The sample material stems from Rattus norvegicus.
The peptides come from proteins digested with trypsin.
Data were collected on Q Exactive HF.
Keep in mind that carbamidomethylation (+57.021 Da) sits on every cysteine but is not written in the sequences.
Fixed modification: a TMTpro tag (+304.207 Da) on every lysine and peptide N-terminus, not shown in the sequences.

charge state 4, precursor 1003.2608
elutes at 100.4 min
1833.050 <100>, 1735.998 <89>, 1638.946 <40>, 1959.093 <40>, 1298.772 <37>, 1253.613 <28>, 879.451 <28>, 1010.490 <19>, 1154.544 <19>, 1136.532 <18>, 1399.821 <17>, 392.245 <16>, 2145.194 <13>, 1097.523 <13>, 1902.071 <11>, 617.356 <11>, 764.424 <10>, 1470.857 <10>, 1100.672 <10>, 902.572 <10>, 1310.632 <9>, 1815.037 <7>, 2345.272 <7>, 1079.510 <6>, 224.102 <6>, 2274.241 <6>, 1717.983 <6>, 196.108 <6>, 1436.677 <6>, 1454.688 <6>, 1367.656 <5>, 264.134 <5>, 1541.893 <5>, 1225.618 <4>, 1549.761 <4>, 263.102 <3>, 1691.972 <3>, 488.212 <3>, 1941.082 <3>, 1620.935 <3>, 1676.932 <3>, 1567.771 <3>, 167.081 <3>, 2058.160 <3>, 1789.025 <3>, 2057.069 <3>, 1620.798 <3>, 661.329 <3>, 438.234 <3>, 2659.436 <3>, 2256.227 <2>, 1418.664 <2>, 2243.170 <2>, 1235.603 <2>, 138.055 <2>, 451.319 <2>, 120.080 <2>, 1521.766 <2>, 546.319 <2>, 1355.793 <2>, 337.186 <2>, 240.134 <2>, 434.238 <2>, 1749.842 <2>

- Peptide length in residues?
  Peptide length = 35 residues.

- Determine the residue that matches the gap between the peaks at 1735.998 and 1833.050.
  Gap: 97.052 | Match: proline (P) | Residue mass: 97.053

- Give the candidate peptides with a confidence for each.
  - SPGAFDMSGVGGSLAESVGS[Phospho]PPPAATPTPTPPTRK: 98%

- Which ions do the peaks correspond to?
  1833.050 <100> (y15), 1735.998 <89> (y14), 1638.946 <40> (y13), 1959.093 <40> (y17-H3PO4), 1298.772 <37> (y9), 1253.613 <28> (b10), 879.451 <28> (b6), 1010.490 <19> (b7), 1154.544 <19> (b9), 1136.532 <18> (b9-H2O), 1399.821 <17> (y10), 392.245 <16> (b1), 2145.194 <13> (y19-H3PO4), 1097.523 <13> (b8), 1902.071 <11> (y16-H3PO4), 617.356 <11> (b4), 764.424 <10> (b5), 1470.857 <10> (y11), 1100.672 <10> (y7), 902.572 <10> (y5), 1310.632 <9> (b11), 1815.037 <7> (y15-H2O), 2345.272 <7> (y21-H3PO4), 1079.510 <6> (b8-H2O), 224.102 <6> (?), 2274.241 <6> (y20-H3PO4), 1717.983 <6> (y14-H2O), 196.108 <6> (?), 1436.677 <6> (b13-H2O), 1454.688 <6> (b13), 1367.656 <5> (b12), 264.134 <5> (?), 1541.893 <5> (y12), 1225.618 <4> (a10), 1549.761 <4> (b14-H2O), 263.102 <3> (internal FD), 1691.972 <3> (?), 488.212 <3> (internal PGAFD), 1941.082 <3> (?), 1620.935 <3> (y13-H2O), 1676.932 <3> (?), 1567.771 <3> (b14), 167.081 <3> (?), 2058.160 <3> (y18-H3PO4), 1789.025 <3> (?), 2057.069 <3> (y17), 1620.798 <3> (b15-H2O), 661.329 <3> (?), 438.234 <3> (internal PPAAT), 2659.436 <3> (y25-H3PO4), 2256.227 <2> (?), 1418.664 <2> (?), 2243.170 <2> (y19), 1235.603 <2> (b10-H2O), 138.055 <2> (?), 451.319 <2> (y1), 120.080 <2> (Imm-F), 1521.766 <2> (?), 546.319 <2> (b3), 1355.793 <2> (?), 337.186 <2> (internal PPAA), 240.134 <2> (internal PAA), 434.238 <2> (internal PPPAA), 1749.842 <2> (b16-H2O)

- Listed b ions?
  b1, b3, b4, b5, b6, b7, b8, b9, b10, b11, b12, b13 and b14.

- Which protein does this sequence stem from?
  Epsin-1 (Epn1, O88339), residues 434 to 468.

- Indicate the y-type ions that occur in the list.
  y1, y5, y7, y9, y10, y11, y12, y13, y14, y15, y17 and y19.